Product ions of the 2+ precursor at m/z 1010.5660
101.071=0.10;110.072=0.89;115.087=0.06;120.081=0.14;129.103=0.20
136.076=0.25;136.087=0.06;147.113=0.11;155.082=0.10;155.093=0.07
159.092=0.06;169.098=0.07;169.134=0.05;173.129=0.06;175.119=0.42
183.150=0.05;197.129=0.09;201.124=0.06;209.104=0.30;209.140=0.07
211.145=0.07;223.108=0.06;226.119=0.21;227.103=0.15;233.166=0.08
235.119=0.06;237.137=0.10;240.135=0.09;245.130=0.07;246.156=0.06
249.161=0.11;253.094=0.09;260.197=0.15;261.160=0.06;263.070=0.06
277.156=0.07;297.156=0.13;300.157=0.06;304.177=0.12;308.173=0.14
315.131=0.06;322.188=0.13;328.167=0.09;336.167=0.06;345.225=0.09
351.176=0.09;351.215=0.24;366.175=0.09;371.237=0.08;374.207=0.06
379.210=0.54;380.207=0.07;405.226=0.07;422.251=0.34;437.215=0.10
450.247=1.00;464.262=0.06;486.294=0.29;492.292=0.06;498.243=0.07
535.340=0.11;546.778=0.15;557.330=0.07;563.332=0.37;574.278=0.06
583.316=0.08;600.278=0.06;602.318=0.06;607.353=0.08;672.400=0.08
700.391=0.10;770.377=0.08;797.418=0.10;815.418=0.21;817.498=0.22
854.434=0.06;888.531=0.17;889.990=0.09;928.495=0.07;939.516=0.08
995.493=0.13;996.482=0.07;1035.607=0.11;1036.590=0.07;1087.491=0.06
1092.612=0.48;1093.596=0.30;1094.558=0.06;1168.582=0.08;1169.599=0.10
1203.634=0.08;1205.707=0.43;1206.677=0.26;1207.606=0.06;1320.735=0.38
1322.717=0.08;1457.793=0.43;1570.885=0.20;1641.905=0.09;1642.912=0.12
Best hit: AAVHALHDLGFAPIYVVAR (almost certain, 99%)
Mods: none | Elemental formula: C95H146N26O23 | Theoretical neutral mass: 2019.1054 Da | Share of listed intensity explained: 65% | Cleavages seen: 15 of 18 | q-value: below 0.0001 | Source protein: Pentafunctional AROM polypeptide (aro-1, Q8X071) | Location: 1415-1433 | Protein's organism: Neurospora crassa | Observed mass: 2019.117 Da | Order not fixed by the main ion series: P13-I14, Y15-V16
Identified fragments:
imm. H 110.072
a2 115.087
imm. F 120.081
imm. Y 136.076
int AP 169.098
y1 175.119
int PI-CO 183.150
int HA 209.104
int VH-CO 209.140
int PI 211.145
int VH 237.137
y2 246.156
int IY-CO 249.161
int HD 253.094
int IY 277.156
int AVH 308.173
int HAL 322.188
y3 345.225
a4 351.215
int LHD 366.175
int PIY 374.207
b4 379.210
a5 422.251
int ALHD 437.215
b5 450.247
a6 535.340
b6 563.332
b12++ 602.318
y5 607.353
a7 672.400
b7 700.391
b8 815.418
y7 817.498
y8 888.531
y16++ 889.990
b9 928.495
y17++ 939.516
y9 1035.607
y10 1092.612
b12 1203.634
y11 1205.707
y12 1320.735
y13 1457.793
y14 1570.885
y15 1641.905
y15 isotope 1642.912

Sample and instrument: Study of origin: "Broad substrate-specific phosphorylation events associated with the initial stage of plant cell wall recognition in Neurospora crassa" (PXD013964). Origin (species): Neurospora crassa. Sample details: strain: FGSC 2489; genotype: wild type; medium: Vogel's salts, pre-grown on 2% sucrose; treatment: cellobiose; dose: 0.5%; time: 2 minute. The proteins had been digested by trypsin. Spectra from Q Exactive.